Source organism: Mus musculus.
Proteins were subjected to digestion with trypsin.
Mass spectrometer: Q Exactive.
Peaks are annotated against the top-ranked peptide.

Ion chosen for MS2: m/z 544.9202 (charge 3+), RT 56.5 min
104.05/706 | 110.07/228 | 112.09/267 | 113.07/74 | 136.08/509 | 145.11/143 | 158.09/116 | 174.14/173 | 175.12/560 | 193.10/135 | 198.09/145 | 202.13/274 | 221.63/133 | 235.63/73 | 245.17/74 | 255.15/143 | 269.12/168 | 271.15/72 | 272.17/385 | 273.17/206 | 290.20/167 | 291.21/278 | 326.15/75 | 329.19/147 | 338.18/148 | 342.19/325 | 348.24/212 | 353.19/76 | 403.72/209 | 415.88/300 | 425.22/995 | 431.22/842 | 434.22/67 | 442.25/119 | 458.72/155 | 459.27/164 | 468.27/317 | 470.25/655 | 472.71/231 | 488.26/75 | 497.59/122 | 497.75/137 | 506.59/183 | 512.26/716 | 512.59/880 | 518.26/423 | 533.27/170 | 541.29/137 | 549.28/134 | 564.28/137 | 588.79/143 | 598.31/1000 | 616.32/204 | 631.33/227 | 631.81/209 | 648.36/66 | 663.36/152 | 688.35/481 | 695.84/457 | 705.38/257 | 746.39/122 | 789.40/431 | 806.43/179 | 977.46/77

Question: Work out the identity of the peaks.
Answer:
  175.12 y1
  272.17 y2
  648.36 y5
  705.38 y6
  353.19 y6 2+
  806.43 y7
  403.72 y7 2+
  497.75 y9 2+
  533.27 y10 2+
  202.13 b1
  273.17 b2
  158.09 y1-NH3
  255.15 y2-NH3
  468.27 y4-NH3
  631.33 y5-NH3
  688.35 y6-NH3
  789.40 y7-NH3
  977.46 y9-NH3
  631.81 y12-H3PO4 2+
  342.19 b3-H3PO4
  470.25 b4-H3PO4
  541.29 b5-H3PO4
  598.31 b6-H3PO4
  174.14 a1
  245.17 a2
  512.26 precursor-H3PO4 3+
  434.22 int. GYGR
  104.05 imm M
  112.09 imm R-NH3
  136.08 imm Y
  145.11 tag ion
  512.59 precursor-H3PO4 3+ isotope

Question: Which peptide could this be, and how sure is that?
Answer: [+144.1021]-GAS[+79.9663]QAGMTGYGRPR
Confidence in the match: 99%

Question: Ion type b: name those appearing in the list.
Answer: b1 and b2.

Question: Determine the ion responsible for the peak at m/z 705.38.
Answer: Peak at m/z 705.38, assigned y6: the last 6 residues (GYGRPR), charge 1+.